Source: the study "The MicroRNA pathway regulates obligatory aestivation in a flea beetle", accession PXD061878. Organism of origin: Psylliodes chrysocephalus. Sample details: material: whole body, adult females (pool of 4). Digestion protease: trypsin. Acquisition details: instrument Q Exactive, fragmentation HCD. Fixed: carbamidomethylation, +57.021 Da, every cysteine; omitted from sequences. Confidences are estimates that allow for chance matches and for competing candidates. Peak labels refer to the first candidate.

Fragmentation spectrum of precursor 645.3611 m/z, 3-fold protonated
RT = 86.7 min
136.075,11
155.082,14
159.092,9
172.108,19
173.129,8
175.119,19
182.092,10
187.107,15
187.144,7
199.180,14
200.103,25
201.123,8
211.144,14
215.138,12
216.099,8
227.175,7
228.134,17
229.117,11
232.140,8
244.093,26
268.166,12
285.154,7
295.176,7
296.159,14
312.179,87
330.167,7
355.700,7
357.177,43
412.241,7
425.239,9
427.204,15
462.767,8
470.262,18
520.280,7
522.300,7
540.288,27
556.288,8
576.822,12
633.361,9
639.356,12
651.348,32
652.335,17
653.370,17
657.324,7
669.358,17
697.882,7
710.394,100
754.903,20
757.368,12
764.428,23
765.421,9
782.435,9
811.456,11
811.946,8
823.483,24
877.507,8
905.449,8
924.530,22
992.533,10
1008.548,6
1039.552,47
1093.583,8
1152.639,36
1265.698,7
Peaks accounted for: {"y(1)": 175.12, "y(2)": 312.18, "y(3)": 427.20, "y(4)": 540.29, "y(5)": 653.37, "y(6)": 710.39, "y(6)(2+)": 355.70, "y(7)": 823.48, "y(7)(2+)": 412.24, "y(8)": 924.53, "y(8)(2+)": 462.77, "y(9)": 1039.55, "y(9)(2+)": 520.28, "y(10)": 1152.64, "y(10)(2+)": 576.82, "y(11)(2+)": 633.36, "y(12)(2+)": 697.88, "y(13)(2+)": 754.90, "y(14)(2+)": 811.46, "b(2)": 200.10, "b(6)": 669.36, "b(7)": 782.44, "b(2)-H2O": 182.09, "b(3)-H2O": 295.18, "b(3)-NH3": 296.16, "b(5)-H2O": 522.30, "b(6)-H2O": 651.35, "b(6)-NH3": 652.34, "b(7)-H2O": 764.43, "b(7)-NH3": 765.42, "b(8)-H2O": 877.51, "b(9)-H2O": 992.53, "b(10)-H2O": 1093.58, "a(2)": 172.11, "precursor-H2O(3+)": 639.36, "int(TL-CO)": 187.14, "int(II-CO)": 199.18, "int(LD-CO)": 201.12, "int(TL)": 215.14, "int(NE-CO)": 216.10, "int(II)": 227.18, "int(IN)": 228.13, "int(LD)": 229.12, "int(NE)": 244.09, "int(LDT)": 330.17, "int(INE)": 357.18, "int(IINE)": 470.26}
Call: QAIINEILDTLGLLDHR
ID confidence: secure, 99%
Alternatives: none close
Molecular formula: C85H144N24O27; Calculated mass: 1933.0633 Da; Bond coverage: 15 of 16; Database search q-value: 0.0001; Observed mass: 1933.061 Da; Order taken from the database: Q1-A2